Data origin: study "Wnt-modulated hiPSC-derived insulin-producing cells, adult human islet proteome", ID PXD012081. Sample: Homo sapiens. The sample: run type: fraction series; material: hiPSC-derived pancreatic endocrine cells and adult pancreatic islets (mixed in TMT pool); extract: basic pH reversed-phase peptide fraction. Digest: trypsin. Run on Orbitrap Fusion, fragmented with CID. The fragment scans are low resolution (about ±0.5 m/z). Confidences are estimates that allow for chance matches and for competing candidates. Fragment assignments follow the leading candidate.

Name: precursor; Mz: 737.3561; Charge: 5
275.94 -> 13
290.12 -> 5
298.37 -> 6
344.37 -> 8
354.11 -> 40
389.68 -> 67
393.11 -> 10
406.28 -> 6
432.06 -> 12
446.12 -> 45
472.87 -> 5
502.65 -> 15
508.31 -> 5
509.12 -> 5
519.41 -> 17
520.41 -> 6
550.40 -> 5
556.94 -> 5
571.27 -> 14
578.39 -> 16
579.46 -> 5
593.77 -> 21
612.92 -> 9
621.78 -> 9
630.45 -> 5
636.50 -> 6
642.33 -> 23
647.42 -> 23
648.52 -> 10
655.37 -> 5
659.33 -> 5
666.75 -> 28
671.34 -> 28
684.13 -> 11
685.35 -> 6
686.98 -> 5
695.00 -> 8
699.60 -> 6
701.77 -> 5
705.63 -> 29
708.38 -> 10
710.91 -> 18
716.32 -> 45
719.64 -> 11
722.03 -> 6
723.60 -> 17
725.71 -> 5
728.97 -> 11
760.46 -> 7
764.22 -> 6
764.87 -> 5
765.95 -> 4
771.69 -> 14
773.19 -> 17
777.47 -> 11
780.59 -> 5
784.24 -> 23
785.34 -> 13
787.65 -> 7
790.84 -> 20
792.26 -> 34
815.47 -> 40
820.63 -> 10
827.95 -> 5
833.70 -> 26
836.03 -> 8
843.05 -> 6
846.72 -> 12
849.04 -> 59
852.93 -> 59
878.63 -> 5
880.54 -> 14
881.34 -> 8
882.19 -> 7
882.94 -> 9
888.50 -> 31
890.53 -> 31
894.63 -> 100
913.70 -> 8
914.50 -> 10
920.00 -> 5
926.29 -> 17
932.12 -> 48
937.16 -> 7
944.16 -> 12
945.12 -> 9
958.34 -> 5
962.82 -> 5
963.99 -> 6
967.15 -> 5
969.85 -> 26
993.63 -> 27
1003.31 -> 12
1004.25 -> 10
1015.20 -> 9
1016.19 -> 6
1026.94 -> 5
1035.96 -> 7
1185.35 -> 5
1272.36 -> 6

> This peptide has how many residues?
30 amino acid residues.

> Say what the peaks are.
344.37 → b1
354.11 → b4^2
389.68 → b5^2
406.28 → y3
446.12 → b6^2
472.87 → y7^2
502.65 → b7^2
508.31 → y8^2
519.41 → y4
520.41 → y4 isotope
550.40 → a3
578.39 → b3
579.46 → b3 isotope
642.33 → b15^3
647.42 → y5
648.52 → y5 isotope
760.46 → b5-NH3
771.69 → b18^3
777.47 → b5
784.24 → y6
785.34 → y6 isotope
792.26 → b12^2
833.70 → b20^3
880.54 → y15^2
890.53 → b6
932.12 → y24^3
962.82 → b15^2
969.85 → y25^3
993.63 → y17-H2O^2 or y26^3
1272.36 → y22^2

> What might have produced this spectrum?
[+229.1629]-NPHQALLHTANRPEDEC[+57.0215]VGEGLAC[+57.0215]HQLC[+57.0215]AR
Estimated confidence: secure

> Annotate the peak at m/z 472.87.
m/z 472.87 = y7^2; the last 7 residues (CHQLCAR), charge 2+.